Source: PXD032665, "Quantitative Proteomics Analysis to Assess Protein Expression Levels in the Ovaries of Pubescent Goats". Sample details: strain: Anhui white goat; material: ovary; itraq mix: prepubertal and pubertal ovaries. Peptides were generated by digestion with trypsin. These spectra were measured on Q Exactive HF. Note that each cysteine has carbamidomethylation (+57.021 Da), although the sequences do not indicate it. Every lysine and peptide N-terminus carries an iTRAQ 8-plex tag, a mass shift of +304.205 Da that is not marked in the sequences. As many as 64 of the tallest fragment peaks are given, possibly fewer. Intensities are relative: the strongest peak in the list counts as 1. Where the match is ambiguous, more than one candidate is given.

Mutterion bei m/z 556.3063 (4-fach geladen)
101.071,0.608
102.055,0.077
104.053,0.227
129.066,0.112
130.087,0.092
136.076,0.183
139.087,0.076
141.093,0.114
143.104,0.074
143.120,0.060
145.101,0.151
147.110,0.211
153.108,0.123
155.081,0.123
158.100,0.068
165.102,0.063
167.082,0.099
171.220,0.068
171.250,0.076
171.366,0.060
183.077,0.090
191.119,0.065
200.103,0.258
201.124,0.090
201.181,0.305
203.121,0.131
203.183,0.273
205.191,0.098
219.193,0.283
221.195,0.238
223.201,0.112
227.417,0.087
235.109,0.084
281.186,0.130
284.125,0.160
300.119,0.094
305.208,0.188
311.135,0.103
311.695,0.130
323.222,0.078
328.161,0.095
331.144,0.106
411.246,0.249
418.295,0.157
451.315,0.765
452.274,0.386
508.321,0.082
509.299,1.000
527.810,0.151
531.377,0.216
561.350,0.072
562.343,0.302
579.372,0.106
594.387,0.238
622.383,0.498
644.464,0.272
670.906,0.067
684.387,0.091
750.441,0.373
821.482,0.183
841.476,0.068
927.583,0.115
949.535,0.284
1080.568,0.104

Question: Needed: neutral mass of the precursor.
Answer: It is 2221.196 Da, since (m/z − 1.00728) × 4 gives that value.

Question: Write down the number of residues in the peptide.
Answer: The peptide has 14 residues.

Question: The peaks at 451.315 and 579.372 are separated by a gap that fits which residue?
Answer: Observed difference: 128.057. Matching residue: glutamine (Q). Residue mass: 128.059.

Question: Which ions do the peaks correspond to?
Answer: 451.315: y1+; 579.372: y2+; 841.476: y4+; 452.274: b1+; 509.299: b2+; 622.383: b3+; 750.441: b4+; 821.482: b5+; 949.535: b6+; 1080.568: b7+; 562.343: y2-NH3+; 594.387: a3+; 328.161: QAQ internal; 331.144: AQM internal; 101.071: imm(Q); 104.053: imm(M); 305.208: tag ion

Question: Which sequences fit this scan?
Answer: FGIQAQMVTTDFQK 0.99

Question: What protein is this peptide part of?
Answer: Proteasome subunit beta (PSMB3, A0A452EB57), residues 28 to 41.

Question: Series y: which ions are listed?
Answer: y1, y2 and y4.